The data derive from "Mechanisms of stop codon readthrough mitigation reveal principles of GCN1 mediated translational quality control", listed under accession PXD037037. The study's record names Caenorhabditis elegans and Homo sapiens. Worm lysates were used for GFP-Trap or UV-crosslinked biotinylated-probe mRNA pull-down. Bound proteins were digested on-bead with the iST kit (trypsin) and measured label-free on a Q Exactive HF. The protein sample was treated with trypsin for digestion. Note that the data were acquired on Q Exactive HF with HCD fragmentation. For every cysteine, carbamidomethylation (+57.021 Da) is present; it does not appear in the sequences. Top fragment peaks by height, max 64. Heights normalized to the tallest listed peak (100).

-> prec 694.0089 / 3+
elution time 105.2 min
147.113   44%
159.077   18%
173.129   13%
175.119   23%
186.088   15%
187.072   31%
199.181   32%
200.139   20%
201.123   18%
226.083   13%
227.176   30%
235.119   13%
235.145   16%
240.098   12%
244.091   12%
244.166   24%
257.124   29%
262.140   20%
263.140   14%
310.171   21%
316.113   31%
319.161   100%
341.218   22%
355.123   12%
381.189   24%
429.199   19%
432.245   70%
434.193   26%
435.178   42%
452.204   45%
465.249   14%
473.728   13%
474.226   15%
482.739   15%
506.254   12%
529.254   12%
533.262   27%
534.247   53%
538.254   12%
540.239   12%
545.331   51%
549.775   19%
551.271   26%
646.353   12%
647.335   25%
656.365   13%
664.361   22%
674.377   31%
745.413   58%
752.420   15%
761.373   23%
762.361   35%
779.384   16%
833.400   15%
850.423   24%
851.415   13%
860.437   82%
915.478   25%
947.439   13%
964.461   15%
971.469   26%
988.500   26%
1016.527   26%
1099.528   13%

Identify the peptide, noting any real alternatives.
QWHVIDANQQDAELLGDK (confidence 99%)

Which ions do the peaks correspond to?
147.113 [y(1)] | 159.077 [int DA-CO] | 186.088 [int AN] | 187.072 [int DA] | 199.181 [int LL-CO] | 227.176 [int LL] | 244.091 [int QD] | 257.124 [int QQ] | 262.140 [y(2)] | 316.113 [int DAE] | 319.161 [y(3)] | 381.189 [b(6)-H2O^2] | 429.199 [int DAEL] | 432.245 [y(4)] | 434.193 [b(3)-H2O] | 435.178 [b(3)-NH3] | 452.204 [b(3)] | 465.249 [int HVID] | 473.728 [b(8)-H2O^2] | 474.226 [b(8)-NH3^2] | 482.739 [b(8)^2] | 533.262 [b(4)-H2O] | 534.247 [b(4)-NH3] | 538.254 [b(9)-NH3^2] | 545.331 [y(5)] | 549.775 [y(10)-H2O^2] | 551.271 [b(4)] | 646.353 [b(5)-H2O] | 647.335 [b(5)-NH3] | 656.365 [y(6)-H2O] | 664.361 [b(5)] | 674.377 [y(6)] | 745.413 [y(7)] | 761.373 [b(6)-H2O] | 762.361 [b(6)-NH3] | 779.384 [b(6)] | 833.400 [b(7)-NH3] | 850.423 [b(7)] | 860.437 [y(8)] | 947.439 [b(8)-NH3] | 964.461 [b(8)] | 971.469 [y(9)-NH3] | 988.500 [y(9)] | 1099.528 [y(10)-NH3]

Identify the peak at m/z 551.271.
m/z 551.271 is labelled b(4), which refers to the first 4 residues (QWHV), charge 1+.

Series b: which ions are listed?
b3, b4, b5, b6, b7 and b8.